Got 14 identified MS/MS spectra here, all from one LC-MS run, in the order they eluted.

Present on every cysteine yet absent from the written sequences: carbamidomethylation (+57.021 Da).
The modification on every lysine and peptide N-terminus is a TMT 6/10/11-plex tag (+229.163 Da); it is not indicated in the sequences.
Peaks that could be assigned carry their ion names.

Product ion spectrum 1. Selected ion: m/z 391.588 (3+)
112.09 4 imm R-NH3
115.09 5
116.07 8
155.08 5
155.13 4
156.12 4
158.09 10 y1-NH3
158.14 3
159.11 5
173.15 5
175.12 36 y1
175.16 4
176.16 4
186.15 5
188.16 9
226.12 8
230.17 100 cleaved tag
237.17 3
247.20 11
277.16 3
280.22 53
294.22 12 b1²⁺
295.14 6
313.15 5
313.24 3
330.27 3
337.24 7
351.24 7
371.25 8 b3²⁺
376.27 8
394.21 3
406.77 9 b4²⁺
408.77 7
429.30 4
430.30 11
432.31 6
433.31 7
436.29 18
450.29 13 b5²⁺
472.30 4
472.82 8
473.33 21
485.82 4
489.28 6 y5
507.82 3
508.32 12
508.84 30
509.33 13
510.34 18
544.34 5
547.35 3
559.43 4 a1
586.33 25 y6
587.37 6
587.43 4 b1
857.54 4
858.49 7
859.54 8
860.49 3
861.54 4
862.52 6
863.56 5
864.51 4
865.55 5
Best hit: KPGASVR
Confidence: very high, 99%
Intensity explained: 36% | Bonds covered: 6 of 6 | Organism: Homo sapiens | Measured neutral mass: 1171.742 Da

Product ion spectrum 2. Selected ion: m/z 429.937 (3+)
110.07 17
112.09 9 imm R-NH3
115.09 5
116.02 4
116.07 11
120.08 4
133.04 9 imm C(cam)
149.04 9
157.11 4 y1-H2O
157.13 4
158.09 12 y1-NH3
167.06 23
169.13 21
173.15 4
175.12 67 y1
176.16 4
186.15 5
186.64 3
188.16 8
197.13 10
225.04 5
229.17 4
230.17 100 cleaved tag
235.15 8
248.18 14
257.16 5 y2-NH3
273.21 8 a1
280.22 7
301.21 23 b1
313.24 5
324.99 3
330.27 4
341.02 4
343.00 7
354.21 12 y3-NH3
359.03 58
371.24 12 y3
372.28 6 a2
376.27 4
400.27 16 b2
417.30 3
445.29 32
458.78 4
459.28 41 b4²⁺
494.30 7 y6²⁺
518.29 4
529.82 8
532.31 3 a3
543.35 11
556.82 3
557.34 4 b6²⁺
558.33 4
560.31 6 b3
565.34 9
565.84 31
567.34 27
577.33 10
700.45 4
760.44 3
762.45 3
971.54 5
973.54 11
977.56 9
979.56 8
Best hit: AVCKPVR
Confidence: high, 95%
Intensity explained: 44% | Bonds covered: 5 of 6 | Organism: Homo sapiens | Measured neutral mass: 1286.789 Da

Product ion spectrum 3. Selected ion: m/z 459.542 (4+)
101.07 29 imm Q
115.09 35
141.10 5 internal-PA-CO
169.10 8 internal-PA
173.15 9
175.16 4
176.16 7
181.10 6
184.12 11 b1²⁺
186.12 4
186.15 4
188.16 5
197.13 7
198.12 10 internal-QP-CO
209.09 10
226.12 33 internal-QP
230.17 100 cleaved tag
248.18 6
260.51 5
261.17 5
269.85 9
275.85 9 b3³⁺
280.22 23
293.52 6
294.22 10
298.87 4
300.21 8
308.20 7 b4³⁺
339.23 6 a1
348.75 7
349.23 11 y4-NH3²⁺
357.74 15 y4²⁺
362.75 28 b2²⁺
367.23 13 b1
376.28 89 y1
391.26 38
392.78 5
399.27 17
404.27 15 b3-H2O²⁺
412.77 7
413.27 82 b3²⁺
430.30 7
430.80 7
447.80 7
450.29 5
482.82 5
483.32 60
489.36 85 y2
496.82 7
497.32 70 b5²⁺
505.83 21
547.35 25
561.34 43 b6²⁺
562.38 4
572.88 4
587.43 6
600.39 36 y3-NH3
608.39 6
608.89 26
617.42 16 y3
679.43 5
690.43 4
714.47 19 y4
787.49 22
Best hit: HKTPAQPQLK
Confidence: very high, 99%
Intensity explained: 62% | Bonds covered: 9 of 9 | Organism: Homo sapiens | Measured neutral mass: 1834.139 Da

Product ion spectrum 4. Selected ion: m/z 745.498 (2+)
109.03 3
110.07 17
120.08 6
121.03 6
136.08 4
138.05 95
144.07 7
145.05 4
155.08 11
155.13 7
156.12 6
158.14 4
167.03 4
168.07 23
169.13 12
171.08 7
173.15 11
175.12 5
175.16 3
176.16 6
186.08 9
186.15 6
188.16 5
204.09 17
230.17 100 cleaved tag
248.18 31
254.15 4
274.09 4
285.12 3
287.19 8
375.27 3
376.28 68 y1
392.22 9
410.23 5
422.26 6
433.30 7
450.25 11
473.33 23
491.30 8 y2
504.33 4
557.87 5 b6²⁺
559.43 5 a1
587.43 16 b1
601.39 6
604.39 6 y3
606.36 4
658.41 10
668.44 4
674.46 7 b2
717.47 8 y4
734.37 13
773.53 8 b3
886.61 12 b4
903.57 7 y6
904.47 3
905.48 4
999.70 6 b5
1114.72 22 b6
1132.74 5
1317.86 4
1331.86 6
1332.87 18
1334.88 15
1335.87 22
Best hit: KSVLLDK
Confidence: very high, 99%
Intensity explained: 35% | Bonds covered: 6 of 6 | Organism: Homo sapiens | Measured neutral mass: 1488.981 Da

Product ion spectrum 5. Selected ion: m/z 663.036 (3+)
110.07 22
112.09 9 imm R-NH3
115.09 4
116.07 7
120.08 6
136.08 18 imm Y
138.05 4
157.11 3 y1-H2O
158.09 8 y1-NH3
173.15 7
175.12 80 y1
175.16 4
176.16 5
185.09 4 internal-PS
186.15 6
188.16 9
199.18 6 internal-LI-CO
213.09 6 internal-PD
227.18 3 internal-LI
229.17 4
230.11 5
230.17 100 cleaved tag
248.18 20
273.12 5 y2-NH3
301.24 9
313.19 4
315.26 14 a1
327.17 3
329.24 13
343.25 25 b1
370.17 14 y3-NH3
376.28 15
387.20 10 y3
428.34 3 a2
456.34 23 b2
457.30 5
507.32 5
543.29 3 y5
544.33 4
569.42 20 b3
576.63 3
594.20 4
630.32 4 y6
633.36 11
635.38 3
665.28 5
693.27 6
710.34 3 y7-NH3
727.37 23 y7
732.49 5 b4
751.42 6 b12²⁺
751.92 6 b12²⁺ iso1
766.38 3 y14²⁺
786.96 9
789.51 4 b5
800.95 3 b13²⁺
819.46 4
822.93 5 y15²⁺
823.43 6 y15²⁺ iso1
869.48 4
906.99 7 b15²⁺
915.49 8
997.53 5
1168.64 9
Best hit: LLIYGNSNRPSGVPDR
Confidence: very high, 99%
Intensity explained: 65% | Bonds covered: 11 of 15 | Organism: Homo sapiens | Measured neutral mass: 1986.086 Da

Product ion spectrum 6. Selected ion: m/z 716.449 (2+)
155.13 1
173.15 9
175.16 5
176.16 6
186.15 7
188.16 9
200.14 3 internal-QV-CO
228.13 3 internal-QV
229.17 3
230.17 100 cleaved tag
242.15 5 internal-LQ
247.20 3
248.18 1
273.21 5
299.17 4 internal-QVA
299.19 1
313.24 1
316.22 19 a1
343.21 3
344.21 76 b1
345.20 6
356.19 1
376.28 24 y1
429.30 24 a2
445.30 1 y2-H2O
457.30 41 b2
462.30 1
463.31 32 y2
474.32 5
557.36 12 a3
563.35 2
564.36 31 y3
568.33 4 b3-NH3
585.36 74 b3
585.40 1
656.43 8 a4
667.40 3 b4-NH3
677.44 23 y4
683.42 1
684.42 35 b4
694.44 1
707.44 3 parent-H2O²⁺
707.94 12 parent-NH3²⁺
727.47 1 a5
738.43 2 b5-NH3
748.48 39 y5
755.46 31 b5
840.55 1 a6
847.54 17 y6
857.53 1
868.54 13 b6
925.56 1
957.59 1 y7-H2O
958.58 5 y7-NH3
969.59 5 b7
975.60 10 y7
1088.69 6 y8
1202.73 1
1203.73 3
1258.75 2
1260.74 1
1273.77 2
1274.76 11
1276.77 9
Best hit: NLQVALTSK
Confidence: very high, 99%
Intensity explained: 86% | Bonds covered: 8 of 8 | Organism: Homo sapiens | Measured neutral mass: 1430.883 Da

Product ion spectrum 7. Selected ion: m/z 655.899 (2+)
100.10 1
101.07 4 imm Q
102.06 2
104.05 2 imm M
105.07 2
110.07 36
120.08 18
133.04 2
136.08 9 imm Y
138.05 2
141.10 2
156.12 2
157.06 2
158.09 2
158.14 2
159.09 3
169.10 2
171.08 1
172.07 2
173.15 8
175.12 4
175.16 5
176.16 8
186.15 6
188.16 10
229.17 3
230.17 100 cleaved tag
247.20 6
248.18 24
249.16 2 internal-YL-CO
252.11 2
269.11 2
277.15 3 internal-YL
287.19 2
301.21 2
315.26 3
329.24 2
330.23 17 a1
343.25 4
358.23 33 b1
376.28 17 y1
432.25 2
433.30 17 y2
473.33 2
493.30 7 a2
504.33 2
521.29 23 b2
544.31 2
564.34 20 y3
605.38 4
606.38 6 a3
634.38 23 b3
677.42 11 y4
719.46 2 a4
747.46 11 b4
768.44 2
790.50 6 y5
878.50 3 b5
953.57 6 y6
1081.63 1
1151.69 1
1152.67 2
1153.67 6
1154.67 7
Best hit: QYLIMGK
Confidence: very high, 99%
Intensity explained: 62% | Bonds covered: 6 of 6 | Organism: Homo sapiens | Measured neutral mass: 1309.783 Da

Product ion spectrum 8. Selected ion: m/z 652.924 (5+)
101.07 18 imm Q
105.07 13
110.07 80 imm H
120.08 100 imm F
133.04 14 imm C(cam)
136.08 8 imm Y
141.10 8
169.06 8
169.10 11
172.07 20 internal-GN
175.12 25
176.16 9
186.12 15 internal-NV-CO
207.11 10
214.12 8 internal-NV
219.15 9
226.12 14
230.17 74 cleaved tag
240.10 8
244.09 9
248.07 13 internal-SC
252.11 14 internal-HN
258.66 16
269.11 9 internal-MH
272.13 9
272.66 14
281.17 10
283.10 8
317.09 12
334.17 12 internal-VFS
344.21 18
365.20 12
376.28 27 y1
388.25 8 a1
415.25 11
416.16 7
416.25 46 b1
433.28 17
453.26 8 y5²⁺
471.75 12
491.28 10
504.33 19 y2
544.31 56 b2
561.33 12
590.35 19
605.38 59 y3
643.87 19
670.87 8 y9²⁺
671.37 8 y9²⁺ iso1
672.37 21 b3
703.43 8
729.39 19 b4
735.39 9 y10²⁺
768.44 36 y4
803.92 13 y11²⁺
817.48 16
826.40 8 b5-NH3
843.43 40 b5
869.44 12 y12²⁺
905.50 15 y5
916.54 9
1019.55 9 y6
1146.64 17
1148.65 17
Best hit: WQQGNVFSCSVMHEALHNHYTQK via the M+1 peak
Confidence: high, 90%
Intensity explained: 67% | Bonds covered: 15 of 22 | Measured neutral mass: 3259.584 Da (M+1 peak)

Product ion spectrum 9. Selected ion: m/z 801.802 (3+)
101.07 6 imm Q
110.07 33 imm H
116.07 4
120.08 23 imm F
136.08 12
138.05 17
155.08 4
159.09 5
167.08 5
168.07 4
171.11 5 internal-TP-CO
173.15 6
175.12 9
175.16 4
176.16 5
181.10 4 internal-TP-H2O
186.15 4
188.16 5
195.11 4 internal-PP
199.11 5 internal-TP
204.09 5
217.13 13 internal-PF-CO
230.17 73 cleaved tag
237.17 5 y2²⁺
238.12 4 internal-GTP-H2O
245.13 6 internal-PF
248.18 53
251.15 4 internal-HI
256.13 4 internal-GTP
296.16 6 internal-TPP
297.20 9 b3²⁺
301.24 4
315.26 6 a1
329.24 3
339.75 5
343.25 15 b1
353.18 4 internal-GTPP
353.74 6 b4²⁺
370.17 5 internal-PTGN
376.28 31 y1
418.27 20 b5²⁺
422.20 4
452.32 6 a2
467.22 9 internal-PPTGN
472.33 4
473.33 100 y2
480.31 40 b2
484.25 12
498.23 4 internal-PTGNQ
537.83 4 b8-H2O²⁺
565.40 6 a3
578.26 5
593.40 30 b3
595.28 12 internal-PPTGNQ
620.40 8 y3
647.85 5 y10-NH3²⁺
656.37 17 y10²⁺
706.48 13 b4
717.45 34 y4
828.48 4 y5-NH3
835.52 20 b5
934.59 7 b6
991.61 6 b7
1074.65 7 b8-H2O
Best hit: LHIIEVGTPPTGNQPFPK
Confidence: very high, 99%
Intensity explained: 78% | Bonds covered: 12 of 17 | Organism: Homo sapiens | Measured neutral mass: 2402.384 Da

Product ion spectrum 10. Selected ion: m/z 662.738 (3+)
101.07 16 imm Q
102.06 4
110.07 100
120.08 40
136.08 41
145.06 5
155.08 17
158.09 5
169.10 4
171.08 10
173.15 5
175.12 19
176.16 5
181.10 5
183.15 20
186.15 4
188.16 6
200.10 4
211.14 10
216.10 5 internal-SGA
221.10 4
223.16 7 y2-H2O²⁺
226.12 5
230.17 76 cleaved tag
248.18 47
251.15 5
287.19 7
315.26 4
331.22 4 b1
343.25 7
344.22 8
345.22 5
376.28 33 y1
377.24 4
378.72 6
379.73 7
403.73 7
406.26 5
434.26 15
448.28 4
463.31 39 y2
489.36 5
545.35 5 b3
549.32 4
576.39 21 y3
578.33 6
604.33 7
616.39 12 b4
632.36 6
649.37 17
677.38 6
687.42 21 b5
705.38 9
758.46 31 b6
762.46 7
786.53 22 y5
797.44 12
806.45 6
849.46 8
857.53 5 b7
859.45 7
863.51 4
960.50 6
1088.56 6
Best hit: TLTAAAVSGAQPILSK
Confidence: very high, 99%
Intensity explained: 35% | Bonds covered: 10 of 15 | Organism: Homo sapiens | Measured neutral mass: 1985.192 Da
Likely co-fragmented peptide: FATTFYQHLADSK, charge 3, m/z 663.03; its peaks: b2 448.28, b3 549.32, y3 578.33, y4 649.37, y5 762.46, b5 797.44, b6 960.50, b7 1088.56

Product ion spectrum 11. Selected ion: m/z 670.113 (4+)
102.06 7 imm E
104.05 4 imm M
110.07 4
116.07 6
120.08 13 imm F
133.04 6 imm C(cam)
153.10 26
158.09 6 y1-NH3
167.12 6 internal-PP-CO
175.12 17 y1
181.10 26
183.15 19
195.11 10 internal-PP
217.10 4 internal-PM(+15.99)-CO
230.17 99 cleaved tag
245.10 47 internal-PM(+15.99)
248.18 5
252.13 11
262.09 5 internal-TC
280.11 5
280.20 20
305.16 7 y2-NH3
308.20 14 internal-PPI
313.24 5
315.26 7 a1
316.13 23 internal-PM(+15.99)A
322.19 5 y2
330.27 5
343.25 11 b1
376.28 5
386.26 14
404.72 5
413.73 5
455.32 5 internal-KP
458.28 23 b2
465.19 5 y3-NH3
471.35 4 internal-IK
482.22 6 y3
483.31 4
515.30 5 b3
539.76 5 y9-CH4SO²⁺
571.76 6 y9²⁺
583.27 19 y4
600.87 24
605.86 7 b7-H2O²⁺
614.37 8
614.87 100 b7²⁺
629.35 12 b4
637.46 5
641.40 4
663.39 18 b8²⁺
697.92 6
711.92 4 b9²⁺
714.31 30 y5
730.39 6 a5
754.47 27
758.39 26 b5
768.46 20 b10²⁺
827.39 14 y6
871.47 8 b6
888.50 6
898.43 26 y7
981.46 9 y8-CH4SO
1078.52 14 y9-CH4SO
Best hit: LDGNEIKPPIPM(+15.99)ALMTCFR
Confidence: very high, 99%
Intensity explained: 73% | Bonds covered: 17 of 18 | Organism: Homo sapiens | Measured neutral mass: 2676.423 Da

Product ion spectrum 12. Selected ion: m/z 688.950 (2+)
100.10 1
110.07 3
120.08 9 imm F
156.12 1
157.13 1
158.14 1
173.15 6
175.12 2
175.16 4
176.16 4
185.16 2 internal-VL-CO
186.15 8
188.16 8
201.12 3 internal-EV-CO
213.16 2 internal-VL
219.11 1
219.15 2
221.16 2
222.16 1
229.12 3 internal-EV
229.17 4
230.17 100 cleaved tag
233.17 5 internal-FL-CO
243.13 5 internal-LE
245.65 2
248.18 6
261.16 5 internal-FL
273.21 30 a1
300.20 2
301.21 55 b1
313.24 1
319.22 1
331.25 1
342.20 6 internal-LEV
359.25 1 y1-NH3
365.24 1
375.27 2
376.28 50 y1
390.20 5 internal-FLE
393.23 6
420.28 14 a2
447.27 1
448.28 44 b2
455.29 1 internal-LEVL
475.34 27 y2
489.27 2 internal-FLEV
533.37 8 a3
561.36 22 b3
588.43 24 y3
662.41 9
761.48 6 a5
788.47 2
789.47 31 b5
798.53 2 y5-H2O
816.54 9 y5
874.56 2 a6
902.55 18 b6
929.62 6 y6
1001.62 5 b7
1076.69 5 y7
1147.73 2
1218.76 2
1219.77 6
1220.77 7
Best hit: AFLEVLVK
Confidence: very high, 99%
Intensity explained: 83% | Bonds covered: 6 of 7 | Organism: Homo sapiens | Measured neutral mass: 1375.885 Da

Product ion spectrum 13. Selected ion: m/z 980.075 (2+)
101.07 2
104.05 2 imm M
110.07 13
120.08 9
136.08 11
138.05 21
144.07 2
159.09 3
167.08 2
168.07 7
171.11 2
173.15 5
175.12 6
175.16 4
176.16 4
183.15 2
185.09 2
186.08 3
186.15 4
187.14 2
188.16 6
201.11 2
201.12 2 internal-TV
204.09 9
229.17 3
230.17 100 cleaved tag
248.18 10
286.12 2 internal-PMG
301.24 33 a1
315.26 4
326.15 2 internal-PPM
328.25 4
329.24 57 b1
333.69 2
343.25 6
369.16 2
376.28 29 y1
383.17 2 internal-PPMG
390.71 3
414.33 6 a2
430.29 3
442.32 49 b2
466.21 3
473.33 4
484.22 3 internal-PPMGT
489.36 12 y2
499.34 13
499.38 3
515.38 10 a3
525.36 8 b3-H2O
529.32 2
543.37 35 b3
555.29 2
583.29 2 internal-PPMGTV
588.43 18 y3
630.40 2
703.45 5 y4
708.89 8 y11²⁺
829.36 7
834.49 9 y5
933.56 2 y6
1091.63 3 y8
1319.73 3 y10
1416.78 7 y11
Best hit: VLTPPMGTVMDVLK
Confidence: very high, 99%
Intensity explained: 68% | Bonds covered: 11 of 13 | Organism: Homo sapiens | Measured neutral mass: 1958.135 Da

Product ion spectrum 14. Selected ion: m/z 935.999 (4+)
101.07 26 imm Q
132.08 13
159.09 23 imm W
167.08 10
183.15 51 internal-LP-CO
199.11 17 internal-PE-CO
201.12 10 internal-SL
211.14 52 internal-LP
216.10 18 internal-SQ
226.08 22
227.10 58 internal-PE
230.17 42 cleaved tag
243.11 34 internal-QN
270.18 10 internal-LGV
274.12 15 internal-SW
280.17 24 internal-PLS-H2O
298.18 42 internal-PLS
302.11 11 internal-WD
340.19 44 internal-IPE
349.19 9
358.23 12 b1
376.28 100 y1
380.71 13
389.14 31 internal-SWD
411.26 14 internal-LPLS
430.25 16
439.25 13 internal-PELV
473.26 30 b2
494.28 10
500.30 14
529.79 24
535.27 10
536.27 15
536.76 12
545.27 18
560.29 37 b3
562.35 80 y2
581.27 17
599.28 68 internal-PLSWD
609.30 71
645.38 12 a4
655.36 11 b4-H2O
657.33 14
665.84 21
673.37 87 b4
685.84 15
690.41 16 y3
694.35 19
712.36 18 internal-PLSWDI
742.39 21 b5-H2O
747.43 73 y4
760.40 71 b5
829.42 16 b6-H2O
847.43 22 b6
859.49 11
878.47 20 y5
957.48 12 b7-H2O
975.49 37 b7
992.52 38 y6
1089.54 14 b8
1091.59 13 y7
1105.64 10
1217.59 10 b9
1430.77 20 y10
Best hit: QDSLSSQNQLGVLPLSWDIPELVNMGQWK
Confidence: very high, 99%
Intensity explained: 79% | Bonds covered: 17 of 28 | Organism: Homo sapiens | Measured neutral mass: 3739.967 Da

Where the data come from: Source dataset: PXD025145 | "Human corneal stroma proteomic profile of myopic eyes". The sample was taken from Homo sapiens. Experimental condition: run type: fraction series; material: corneal stroma tissue (surgical lenticule); clinical group: myopia; tmt channels: low myopia (3 pools) and high myopia (3 pools); fraction: fraction 14. The proteins underwent trypsin digestion. MS instrument: Q Exactive | fragmentation: HCD.